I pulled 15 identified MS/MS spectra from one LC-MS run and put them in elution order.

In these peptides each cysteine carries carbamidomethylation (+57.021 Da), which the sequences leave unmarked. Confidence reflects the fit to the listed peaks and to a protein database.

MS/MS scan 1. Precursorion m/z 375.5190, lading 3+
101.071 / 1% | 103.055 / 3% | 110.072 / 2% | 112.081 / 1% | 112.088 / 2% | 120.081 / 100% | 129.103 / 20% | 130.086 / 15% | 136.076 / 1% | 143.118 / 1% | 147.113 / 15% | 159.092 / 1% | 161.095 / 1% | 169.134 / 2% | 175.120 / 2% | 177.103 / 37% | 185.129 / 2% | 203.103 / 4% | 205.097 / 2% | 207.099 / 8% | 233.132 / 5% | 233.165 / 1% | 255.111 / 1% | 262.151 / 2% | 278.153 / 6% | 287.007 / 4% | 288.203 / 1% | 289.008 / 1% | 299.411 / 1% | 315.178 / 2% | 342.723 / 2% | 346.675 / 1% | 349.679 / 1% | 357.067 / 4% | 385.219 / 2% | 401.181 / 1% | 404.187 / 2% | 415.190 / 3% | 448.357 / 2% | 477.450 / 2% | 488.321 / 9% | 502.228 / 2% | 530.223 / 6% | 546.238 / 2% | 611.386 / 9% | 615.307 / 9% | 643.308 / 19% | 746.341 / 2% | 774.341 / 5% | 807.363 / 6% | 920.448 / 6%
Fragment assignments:
- 120.081: imm(F)
- 177.103: a2
- 129.103: y1-H2O
- 147.113: y1
- 130.086: y1-NH3
- 920.448: y7
- 807.363: y6
- 530.223: int(DREE)
- 278.153: y2
- 415.190: int(REE)
- 404.187: y6²⁺
- 546.238: int(REEM)
- 205.097: b2
- 385.219: int(IDR)
- 112.088: imm(R-NH3)
- 401.181: int(DRE)
- 346.675: y5²⁺
Candidate: GFIDREEMK (confidence 99%)
Modifications: none
Bond coverage: 5 of 8

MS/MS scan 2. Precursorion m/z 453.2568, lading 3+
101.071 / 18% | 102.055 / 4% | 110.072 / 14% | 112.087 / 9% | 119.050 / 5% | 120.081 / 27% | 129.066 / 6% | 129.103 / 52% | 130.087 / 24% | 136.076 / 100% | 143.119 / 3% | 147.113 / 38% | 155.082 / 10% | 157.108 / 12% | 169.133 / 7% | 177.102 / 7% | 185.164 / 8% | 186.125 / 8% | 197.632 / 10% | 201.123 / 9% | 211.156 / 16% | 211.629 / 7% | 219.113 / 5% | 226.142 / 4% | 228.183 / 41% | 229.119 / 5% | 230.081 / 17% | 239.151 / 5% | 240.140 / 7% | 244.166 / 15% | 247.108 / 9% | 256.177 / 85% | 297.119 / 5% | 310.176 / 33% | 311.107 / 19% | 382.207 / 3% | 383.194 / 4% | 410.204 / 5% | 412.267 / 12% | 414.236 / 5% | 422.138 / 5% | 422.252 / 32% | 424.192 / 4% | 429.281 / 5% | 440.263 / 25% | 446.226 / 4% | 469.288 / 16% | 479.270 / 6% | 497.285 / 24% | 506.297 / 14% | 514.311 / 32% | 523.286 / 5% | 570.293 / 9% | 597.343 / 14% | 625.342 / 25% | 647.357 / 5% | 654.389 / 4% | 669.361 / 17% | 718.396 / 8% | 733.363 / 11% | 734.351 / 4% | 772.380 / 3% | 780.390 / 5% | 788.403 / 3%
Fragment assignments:
- 129.103: y1-H2O
- 147.113: y1
- 130.087: y1-NH3
- 101.071: a1
- 244.166: y2
- 718.396: y7
- 523.286: b5-H2O
- 410.204: b4-H2O
- 429.281: y4
- 647.357: y6
- 297.119: b3-H2O
Candidate: QADILVAAM(+15.99)GKPK (confidence 90%)
Modifications: oxidation on M9
Bond coverage: 5 of 12

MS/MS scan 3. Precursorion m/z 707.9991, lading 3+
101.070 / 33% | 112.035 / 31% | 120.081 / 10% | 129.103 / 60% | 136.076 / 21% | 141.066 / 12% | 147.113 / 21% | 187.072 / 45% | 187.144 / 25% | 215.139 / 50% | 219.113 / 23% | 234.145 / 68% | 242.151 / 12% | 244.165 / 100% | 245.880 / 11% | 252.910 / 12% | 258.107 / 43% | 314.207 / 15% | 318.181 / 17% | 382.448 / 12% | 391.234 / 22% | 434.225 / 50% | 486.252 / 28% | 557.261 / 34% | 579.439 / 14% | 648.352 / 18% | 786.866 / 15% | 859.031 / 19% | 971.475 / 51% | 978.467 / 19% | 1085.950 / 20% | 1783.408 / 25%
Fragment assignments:
- 234.145: y2
- 129.103: y1-H2O
- 434.225: y4
- 187.072: b2
- 258.107: int(DAA)
- 557.261: b6
- 101.070: imm(Q)
- 147.113: y1
- 978.467: y9
- 648.352: y6
- 242.151: int(AAV)
Candidate: ADLDAAVSSQGESNETLAESK (confidence 90%)
Modifications: none
Bond coverage: 7 of 20

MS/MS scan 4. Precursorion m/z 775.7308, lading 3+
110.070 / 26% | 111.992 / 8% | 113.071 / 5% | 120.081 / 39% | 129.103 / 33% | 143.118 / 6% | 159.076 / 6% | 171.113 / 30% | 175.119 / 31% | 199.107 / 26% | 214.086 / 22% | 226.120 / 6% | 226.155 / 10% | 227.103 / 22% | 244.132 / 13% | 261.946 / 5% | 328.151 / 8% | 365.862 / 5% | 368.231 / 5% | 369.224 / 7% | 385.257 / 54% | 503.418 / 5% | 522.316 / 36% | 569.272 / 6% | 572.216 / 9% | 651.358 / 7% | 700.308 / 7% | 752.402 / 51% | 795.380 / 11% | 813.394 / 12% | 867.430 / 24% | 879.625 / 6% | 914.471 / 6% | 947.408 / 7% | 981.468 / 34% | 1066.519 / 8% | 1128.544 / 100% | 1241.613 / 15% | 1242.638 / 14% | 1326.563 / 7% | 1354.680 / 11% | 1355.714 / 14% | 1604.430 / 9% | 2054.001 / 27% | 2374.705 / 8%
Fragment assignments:
- 1128.544: y9
- 385.257: y3
- 752.402: y6
- 120.081: imm(F)
- 522.316: y4
- 981.468: y8
- 175.119: y1
- 171.113: b2
- 2054.001: y17
- 199.107: int(TP)
- 110.070: imm(H)
- 867.430: y7
- 227.103: int(PE)
- 1241.613: y10
- 244.132: int(DK)
- 572.216: int(PETED)
- 328.151: int(TPE)
- 651.358: y5
- 914.471: y15²⁺
- 159.076: int(GT)
- 143.118: a2
- 368.231: y3-NH3
Candidate: LGTPETEDKLIFNDTEHPLR (confidence 99%)
Modifications: none
Bond coverage: 12 of 19

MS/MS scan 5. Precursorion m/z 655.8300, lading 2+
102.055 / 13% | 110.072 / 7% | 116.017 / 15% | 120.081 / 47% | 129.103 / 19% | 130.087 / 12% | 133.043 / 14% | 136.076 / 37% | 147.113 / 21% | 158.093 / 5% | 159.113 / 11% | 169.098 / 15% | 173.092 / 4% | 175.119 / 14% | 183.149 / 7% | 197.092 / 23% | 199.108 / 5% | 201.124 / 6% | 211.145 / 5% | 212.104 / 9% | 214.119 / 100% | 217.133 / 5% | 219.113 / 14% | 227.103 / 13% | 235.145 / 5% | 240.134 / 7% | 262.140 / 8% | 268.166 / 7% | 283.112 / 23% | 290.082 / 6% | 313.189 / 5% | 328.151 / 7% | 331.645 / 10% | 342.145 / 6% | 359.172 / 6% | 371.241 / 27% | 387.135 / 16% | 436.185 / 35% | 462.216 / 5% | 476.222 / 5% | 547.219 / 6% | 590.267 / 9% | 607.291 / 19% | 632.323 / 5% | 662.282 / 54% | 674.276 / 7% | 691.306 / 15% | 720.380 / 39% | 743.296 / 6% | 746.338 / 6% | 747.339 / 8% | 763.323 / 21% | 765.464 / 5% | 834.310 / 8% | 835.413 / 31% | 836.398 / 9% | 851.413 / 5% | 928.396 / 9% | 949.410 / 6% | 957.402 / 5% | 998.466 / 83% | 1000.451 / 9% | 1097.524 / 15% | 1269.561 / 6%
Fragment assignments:
- 214.119: b2
- 998.466: y8
- 120.081: imm(F)
- 720.380: y6
- 136.076: imm(Y)
- 835.413: y7
- 197.092: b2-NH3
- 607.291: y5
- 1097.524: y9
- 175.119: y1
- 590.267: y5-NH3
- 476.222: y4-NH3
- 158.093: y1-NH3
- 313.189: b3
Candidate: VNVYDINNGFR (confidence 99%)
Modifications: none
Bond coverage: 6 of 10
Likely co-fragmented peptide: NPFEEGCIASVTPECEK (3+, m/z 656.29): y1 147.113, b2 212.104, b3 359.172, y3 436.185, y5 662.282, b6 674.276, b7 834.310

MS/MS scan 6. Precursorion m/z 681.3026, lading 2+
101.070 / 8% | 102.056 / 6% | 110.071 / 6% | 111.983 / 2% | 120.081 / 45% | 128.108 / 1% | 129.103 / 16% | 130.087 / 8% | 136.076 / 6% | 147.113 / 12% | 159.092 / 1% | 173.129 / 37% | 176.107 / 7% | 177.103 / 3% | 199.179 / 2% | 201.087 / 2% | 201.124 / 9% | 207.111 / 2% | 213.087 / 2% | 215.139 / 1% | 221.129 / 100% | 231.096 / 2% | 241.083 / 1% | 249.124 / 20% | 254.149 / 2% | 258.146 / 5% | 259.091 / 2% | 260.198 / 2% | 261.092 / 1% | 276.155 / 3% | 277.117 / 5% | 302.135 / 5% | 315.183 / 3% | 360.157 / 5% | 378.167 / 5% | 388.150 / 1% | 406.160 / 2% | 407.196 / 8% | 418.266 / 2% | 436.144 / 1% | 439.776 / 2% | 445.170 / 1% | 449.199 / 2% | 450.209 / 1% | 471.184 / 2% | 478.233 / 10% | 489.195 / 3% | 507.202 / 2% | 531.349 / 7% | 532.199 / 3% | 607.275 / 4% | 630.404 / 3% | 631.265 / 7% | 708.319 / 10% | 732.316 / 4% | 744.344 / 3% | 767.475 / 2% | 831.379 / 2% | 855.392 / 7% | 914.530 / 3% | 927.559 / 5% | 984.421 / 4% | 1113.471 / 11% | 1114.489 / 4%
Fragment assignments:
- 221.129: a2
- 120.081: imm(F)
- 249.124: b2
- 129.103: y1-H2O
- 147.113: y1
- 1113.471: y9
- 478.233: y4
- 708.319: y6
- 130.087: y1-NH3
- 407.196: y3
- 855.392: y7
- 102.056: imm(E)
- 258.146: y2-H2O
- 378.167: b3
- 302.135: int(TEA)
- 360.157: b3-H2O
- 277.117: int(FE)
- 984.421: y8
- 607.275: y5
- 276.155: y2
- 489.195: b4-H2O
- 449.199: int(FTEA)
- 231.096: int(TE)
- 507.202: b4
- 406.160: int(FEE)
- 213.087: int(TE-H2O)
- 259.091: int(EE)
- 201.087: int(EA)
- 388.150: int(FEE-H2O)
- 261.092: int(ME)
- 241.083: int(EE-H2O)
Candidate: TFEEFTEAMEK (confidence 99%)
Modifications: none
Bond coverage: 9 of 10
Likely co-fragmented peptide: SISCFHVISALK (2+, m/z 681.37): b2 201.124, y2 260.198, y4 418.266, y5 531.349, b6 732.316, y7 767.475, b7 831.379

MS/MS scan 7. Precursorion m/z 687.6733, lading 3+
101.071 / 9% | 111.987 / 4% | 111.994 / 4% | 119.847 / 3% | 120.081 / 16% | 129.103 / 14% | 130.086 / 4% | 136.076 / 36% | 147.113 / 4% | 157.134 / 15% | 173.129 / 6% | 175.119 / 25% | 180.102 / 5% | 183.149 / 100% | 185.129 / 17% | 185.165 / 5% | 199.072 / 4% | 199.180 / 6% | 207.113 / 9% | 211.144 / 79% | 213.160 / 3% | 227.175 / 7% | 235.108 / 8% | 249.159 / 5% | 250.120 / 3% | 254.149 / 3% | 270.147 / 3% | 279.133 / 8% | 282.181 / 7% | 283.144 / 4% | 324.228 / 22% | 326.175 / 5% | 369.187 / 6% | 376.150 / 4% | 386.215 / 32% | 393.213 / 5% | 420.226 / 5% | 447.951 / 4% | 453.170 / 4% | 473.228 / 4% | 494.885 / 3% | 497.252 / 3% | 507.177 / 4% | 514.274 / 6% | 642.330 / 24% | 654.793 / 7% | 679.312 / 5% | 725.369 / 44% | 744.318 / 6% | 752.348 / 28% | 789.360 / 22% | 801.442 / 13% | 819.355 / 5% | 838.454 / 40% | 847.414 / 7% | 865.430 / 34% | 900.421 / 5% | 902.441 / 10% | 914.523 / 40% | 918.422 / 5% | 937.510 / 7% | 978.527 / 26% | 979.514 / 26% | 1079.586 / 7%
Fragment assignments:
- 725.369: y6-CH4SO
- 838.454: y7-CH4SO
- 386.215: y3
- 175.119: y1
- 642.330: y5
- 789.360: y6
- 185.129: b2
- 157.134: a2
- 902.441: y7
- 101.071: imm(Q)
- 514.274: y4
- 369.187: y3-NH3
- 744.318: b7-H2O
- 819.355: b8
- 918.422: b9
- 900.421: b9-H2O
- 497.252: y4-NH3
- 254.149: b3-H2O
Candidate: IASLM(+15.99)DDGVAAVIM(+15.99)QQPNR (confidence 99%)
Modifications: oxidation on M5 and oxidation on M14
Bond coverage: 9 of 18

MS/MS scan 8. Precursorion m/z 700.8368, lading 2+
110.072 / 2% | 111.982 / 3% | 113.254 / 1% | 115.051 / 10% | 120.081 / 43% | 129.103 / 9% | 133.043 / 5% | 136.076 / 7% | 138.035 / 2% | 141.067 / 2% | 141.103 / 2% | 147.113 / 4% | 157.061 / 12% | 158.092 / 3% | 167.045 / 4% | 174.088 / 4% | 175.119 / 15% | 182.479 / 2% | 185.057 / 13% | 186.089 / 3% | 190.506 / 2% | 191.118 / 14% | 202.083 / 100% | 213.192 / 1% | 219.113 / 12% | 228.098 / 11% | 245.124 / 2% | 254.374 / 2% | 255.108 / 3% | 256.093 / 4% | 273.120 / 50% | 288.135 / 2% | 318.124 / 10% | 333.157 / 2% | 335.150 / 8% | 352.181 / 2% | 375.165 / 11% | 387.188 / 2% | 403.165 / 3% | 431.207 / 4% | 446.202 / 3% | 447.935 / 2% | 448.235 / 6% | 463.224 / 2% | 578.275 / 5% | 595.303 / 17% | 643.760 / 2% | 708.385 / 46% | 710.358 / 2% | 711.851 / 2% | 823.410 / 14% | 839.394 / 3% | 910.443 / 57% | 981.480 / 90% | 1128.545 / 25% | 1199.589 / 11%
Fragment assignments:
- 202.083: b2
- 981.480: y8
- 910.443: y7
- 273.120: b3
- 708.385: y5
- 120.081: imm(F)
- 1128.545: y9
- 595.303: y4
- 175.119: y1
- 191.118: int(AF-CO)
- 823.410: y6
- 185.057: b2-NH3
- 219.113: int(AF)
- 1199.589: y10
- 318.124: y2-NH3
- 335.150: y2
- 448.235: y3
- 578.275: y4-NH3
- 133.043: imm(C(cam))
- 256.093: b3-NH3
- 431.207: y3-NH3
- 174.088: a2
- 403.165: b4-NH3
- 158.092: y1-NH3
- 186.089: int(NA)
- 255.108: b3-H2O
- 387.188: int(ASDI)
- 333.157: int(NAF)
- 245.124: a3
Candidate: SNAFASDIFLCR (confidence 99%)
Modifications: only the fixed ones
Bond coverage: 10 of 11

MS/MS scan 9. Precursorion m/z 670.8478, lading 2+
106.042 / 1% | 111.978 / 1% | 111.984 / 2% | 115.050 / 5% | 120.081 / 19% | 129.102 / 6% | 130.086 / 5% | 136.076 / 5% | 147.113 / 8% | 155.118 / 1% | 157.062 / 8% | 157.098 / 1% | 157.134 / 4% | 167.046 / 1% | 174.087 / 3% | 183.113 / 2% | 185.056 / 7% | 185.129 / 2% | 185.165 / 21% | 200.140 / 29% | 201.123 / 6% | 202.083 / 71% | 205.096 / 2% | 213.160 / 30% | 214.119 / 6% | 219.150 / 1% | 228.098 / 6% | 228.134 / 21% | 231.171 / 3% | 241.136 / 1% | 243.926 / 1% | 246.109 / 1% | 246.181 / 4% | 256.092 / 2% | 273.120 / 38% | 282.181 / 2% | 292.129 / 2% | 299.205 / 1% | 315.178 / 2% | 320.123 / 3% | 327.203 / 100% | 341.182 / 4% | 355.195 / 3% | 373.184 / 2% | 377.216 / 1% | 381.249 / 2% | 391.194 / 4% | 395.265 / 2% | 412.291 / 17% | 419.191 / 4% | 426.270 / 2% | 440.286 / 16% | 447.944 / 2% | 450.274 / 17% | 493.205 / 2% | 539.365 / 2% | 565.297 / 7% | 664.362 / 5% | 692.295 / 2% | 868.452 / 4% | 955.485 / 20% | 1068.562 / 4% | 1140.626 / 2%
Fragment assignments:
- 202.083: b2
- 273.120: b3
- 955.485: y9
- 120.081: imm(F)
- 450.274: y4
- 147.113: y1
- 185.056: b2-NH3
- 565.297: y5
- 129.102: y1-H2O
- 130.086: y1-NH3
- 664.362: y6
- 1068.562: y10
- 246.181: y2
- 419.191: int(GFVD)
- 868.452: y8
- 320.123: int(DGF)
- 174.087: a2
- 292.129: int(SGF)
- 256.092: b3-NH3
Candidate: SNALSGFVDGFVK (confidence 99%)
Modifications: none
Bond coverage: 9 of 12

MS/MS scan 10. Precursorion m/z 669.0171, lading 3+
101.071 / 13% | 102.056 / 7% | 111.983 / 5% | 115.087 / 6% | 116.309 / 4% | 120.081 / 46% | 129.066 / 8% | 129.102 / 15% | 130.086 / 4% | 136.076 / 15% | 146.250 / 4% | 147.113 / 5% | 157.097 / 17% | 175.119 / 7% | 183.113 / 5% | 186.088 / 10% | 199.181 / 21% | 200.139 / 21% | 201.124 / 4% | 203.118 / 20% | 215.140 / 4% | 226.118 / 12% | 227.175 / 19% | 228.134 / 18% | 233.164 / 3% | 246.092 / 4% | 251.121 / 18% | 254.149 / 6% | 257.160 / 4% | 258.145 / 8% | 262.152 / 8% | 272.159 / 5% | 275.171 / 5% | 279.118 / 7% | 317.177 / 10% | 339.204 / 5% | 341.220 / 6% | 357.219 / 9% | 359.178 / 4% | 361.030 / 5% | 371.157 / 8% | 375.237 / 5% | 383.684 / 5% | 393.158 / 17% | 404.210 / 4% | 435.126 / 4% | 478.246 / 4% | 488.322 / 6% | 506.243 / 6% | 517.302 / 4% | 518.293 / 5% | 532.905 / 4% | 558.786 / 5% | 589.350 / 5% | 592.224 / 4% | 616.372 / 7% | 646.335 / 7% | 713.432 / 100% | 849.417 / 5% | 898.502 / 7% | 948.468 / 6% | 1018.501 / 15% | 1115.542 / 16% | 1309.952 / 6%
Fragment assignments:
- 120.081: imm(F)
- 251.121: a2
- 393.158: b3
- 1115.542: y10
- 129.102: y1-H2O
- 1018.501: y9
- 101.071: imm(Q)
- 258.145: y2-NH3
- 371.157: int(PSGE)
- 102.056: imm(E)
- 279.118: b2
- 646.335: y5
- 506.243: b4
- 254.149: int(ISA-H2O)
- 147.113: y1
- 275.171: y2
- 272.159: int(ISA)
- 517.302: y4
- 404.210: y3
- 130.086: y1-NH3
- 478.246: a4
- 257.160: y2-H2O
Candidate: FMNIISALPSGEVELEQK (confidence 99%)
Modifications: none
Bond coverage: 10 of 17

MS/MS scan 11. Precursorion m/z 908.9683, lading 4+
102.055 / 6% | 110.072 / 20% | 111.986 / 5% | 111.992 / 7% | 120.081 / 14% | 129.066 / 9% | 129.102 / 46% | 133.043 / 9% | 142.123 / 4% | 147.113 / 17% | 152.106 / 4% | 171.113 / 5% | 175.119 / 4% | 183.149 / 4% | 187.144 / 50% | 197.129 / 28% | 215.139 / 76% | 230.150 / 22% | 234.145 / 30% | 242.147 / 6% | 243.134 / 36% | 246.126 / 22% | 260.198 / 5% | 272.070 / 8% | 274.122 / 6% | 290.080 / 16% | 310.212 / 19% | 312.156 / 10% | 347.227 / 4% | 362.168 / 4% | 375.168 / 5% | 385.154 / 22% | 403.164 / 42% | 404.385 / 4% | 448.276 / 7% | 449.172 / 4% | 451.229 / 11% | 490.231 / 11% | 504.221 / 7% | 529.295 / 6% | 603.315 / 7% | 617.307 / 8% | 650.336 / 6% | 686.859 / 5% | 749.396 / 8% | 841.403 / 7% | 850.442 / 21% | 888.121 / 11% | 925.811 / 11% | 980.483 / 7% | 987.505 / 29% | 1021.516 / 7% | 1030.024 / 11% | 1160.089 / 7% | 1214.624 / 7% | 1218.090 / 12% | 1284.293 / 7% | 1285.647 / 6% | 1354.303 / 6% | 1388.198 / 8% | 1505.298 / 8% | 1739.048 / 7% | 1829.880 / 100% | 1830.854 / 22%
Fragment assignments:
- 1829.880: y18
- 215.139: b2
- 187.144: a2
- 129.102: y1-H2O
- 403.164: int(IEC)
- 243.134: int(IE)
- 234.145: y2
- 987.505: y9
- 197.129: b2-H2O
- 230.150: int(TK)
- 385.154: int(IEC-H2O)
- 246.126: int(CL-CO)
- 850.442: y8
- 110.072: imm(H)
- 310.212: b3-H2O
- 147.113: y1
- 290.080: int(EC)
- 120.081: imm(F)
- 1030.024: y20²⁺
- 129.066: int(GA)
- 133.043: imm(C(cam))
- 617.307: b5
- 749.396: y7
- 272.070: int(EC-H2O)
- 841.403: b7-H2O
- 1214.624: y11
- 448.276: y4
- 1021.516: y20-NH3²⁺
- 1160.089: y22²⁺
- 274.122: int(CL)
- 650.336: y6
- 102.055: imm(E)
- 242.147: int(LGA)
- 686.859: y13²⁺
- 171.113: int(LG)
- 362.168: int(VDF)
- 347.227: y3
Candidate: ITIECLELGAVDFITKPSGSESANLHTVSDTLSK (confidence 90%)
Modifications: only the fixed ones
Bond coverage: 15 of 33

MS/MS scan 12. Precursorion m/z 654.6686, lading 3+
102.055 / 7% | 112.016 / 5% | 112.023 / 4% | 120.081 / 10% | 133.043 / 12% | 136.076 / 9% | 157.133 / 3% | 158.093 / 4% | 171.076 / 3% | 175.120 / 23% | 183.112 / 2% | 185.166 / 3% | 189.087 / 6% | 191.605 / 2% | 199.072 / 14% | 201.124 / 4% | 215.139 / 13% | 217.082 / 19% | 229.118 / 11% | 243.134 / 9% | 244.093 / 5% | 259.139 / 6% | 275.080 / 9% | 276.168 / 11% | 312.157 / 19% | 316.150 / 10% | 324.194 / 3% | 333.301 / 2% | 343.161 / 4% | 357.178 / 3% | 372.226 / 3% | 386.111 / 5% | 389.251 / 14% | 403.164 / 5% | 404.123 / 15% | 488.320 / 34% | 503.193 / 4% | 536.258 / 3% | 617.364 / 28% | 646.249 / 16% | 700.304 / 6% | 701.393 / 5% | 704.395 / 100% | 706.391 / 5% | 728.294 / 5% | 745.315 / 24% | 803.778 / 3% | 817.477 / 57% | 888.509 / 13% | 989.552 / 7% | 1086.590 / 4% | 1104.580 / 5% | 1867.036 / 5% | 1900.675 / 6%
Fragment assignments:
- 704.395: y6
- 817.477: y7
- 488.320: y4
- 617.364: y5
- 745.315: b6
- 175.120: y1
- 217.082: int(DT)
- 646.249: b5
- 404.123: int(ECN)
- 199.072: int(DT-H2O)
- 389.251: y3
- 888.509: y8
- 215.139: a2
- 133.043: imm(C(cam))
- 276.168: y2
- 229.118: int(EV)
- 316.150: int(SEV)
- 275.080: int(CN)
- 243.134: b2
- 102.055: imm(E)
- 989.552: y9
- 259.139: y2-NH3
- 189.087: int(DT-CO)
- 386.111: int(ECN-H2O)
- 244.093: int(NE)
- 728.294: b6-NH3
- 403.164: b3
- 1104.580: y10
- 503.193: int(CNEV)
- 1086.590: y10-H2O
- 158.093: y1-NH3
- 343.161: int(NEV)
- 201.124: int(LS)
- 372.226: y3-NH3
- 183.112: int(LS-H2O)
Candidate: LECNEVLDTALSEVLTR (confidence 99%)
Modifications: only the fixed ones
Bond coverage: 14 of 16

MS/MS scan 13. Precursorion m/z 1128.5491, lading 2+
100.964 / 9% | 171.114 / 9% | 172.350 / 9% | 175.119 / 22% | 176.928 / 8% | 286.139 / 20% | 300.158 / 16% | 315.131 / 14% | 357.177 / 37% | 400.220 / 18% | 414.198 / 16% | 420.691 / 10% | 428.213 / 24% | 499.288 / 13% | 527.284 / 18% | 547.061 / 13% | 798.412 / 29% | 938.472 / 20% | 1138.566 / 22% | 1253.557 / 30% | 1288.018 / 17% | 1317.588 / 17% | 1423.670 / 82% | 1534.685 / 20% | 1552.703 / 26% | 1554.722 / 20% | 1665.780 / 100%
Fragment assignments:
- 357.177: b4
- 798.412: y6
- 428.213: b5
- 175.119: y1
- 938.472: y8-CH4SO
- 286.139: int(GLD)
- 527.284: b6
- 400.220: a5
- 1317.588: y11
- 300.158: int(LDA)
- 499.288: a6
Candidate: AGLDAVIEGIDEAGM(+15.99)PYSIYR (confidence 90%)
Modifications: oxidation on M15
Bond coverage: 6 of 20

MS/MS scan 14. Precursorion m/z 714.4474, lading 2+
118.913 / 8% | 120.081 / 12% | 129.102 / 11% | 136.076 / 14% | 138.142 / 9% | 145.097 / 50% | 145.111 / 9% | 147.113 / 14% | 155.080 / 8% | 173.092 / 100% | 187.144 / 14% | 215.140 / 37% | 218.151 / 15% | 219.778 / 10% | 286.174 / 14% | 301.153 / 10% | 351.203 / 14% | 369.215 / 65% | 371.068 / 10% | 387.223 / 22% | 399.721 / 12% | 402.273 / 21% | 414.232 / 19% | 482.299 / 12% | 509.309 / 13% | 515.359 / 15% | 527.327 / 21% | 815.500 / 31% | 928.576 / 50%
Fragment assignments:
- 173.092: b2
- 369.215: b4-H2O
- 928.576: y9
- 145.097: a2
- 215.140: int(LT)
- 815.500: y8
- 387.223: b4
- 402.273: y4
- 218.151: y2
- 515.359: y5
- 187.144: int(LT-CO)
- 286.174: b3
- 147.113: y1
- 482.299: b5-H2O
- 129.102: y1-H2O
- 301.153: int(SNV)
- 155.080: b2-H2O
Candidate: TALTILSNVLLAAK (confidence 99%)
Modifications: none
Bond coverage: 9 of 13

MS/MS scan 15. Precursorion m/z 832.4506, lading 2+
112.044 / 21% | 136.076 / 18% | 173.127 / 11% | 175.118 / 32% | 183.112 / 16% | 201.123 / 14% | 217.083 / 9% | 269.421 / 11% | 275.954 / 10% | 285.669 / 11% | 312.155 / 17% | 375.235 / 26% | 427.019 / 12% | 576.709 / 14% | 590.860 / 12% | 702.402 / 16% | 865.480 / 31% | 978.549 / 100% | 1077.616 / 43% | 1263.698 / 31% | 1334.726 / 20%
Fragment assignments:
- 978.549: y8
- 1077.616: y9
- 175.118: y1
- 865.480: y7
- 1263.698: y11
- 375.235: y3
- 1334.726: y12
- 136.076: imm(Y)
- 312.155: b3-H2O
- 702.402: y6
- 183.112: b2-H2O
- 201.123: b2
- 173.127: a2
- 217.083: int(SE)
Candidate: LSEADAVLYLVDLSR (confidence 99%)
Modifications: none
Bond coverage: 9 of 14

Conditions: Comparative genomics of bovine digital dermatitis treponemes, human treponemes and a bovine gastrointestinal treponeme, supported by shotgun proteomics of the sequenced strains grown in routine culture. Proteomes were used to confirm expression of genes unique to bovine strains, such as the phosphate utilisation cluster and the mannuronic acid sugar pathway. Recorded for this sample: organism: Treponema pedis; material: cell pellet. Proteins were cut into peptides with trypsin. The data come from Q Exactive.